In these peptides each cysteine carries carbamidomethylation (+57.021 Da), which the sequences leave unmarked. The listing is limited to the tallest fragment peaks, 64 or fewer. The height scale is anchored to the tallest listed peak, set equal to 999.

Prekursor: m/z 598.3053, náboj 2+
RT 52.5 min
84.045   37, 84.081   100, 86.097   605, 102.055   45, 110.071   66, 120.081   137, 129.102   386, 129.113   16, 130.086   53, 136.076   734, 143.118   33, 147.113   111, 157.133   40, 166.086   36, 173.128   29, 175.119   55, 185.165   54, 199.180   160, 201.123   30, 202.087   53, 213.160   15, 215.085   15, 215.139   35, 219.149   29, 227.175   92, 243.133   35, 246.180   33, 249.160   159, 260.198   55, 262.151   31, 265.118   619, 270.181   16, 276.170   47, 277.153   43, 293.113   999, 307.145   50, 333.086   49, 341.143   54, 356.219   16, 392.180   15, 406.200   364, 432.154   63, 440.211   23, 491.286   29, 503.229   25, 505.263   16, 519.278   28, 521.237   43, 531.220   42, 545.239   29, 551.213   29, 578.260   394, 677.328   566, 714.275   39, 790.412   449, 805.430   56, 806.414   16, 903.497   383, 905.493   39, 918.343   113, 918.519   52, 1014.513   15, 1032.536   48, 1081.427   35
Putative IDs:
#1 YEIIVGDCVK - 99%
Elemental formula: C53H86N12O17S
Calculated monoisotopic mass: 1194.5955 Da
Precursor mass error: +0.5 ppm
Backbone bonds with an ion: 8 of 9
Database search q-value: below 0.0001
Measured neutral mass: 1194.596 Da
Order not fixed by the main ion series: D7-C8
Peaks accounted for:
b2: 293.113
immonium Y: 136.076
a2: 265.118
immonium L/I: 86.097
y6: 677.328
y5: 578.260
y1-H2O: 129.102
y8: 903.497
b3: 406.200
internal-II-CO: 199.180
y1: 147.113
immonium K-NH3: 84.081
internal-II: 227.175
internal-VGDC: 432.154
internal-IV-CO: 185.165
y1-NH3: 130.086
internal-GDC: 333.086
y9: 1032.536
immonium E: 102.055
y4: 521.237
immonium E-H2O: 84.045
internal-EI-CO: 215.139
internal-EI: 243.133
y2: 246.180
a4: 491.286
b4: 519.278
y4-H2O: 503.229
internal-IVG: 270.181
internal-EII: 356.219
internal-IV: 213.160
y9-H2O: 1014.513

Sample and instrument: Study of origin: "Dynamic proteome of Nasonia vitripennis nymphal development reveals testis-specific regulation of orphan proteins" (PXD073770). Species of origin: Nasonia vitripennis. For digestion, trypsin was used. Note that the instrument was Q Exactive HF.